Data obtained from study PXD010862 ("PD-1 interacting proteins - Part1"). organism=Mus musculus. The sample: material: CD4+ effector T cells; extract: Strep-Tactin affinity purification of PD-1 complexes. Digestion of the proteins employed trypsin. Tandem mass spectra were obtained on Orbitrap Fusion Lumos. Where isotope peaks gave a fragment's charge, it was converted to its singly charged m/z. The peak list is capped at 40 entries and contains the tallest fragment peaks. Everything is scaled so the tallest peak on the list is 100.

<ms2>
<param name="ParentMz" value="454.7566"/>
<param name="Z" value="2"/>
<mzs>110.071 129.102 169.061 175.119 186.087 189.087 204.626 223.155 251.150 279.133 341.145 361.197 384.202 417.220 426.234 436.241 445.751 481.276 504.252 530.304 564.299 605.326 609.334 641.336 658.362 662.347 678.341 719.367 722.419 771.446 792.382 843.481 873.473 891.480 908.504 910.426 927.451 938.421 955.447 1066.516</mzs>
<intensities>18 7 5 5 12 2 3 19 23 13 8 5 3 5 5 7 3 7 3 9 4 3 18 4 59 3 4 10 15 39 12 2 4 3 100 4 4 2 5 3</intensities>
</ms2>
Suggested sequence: HLQINQR
Probability correct: 0.99
Competing matches: none
Formula: C38H65N15O11
Monoisotopic mass: 907.4988 Da
Precursor error: -0.2 ppm
Intensity explained: 62%
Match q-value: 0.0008
Species: Mus musculus
Annotated peaks: H immonium = 110.071, y1 = 175.119, a2 = 223.155, b2 = 251.150, b3-18 = 361.197, y3 = 417.220, prec-18(2+) = 445.751, y4 = 530.304, y5-17 = 641.336, y5 = 658.362, y6 = 771.446, prec = 908.504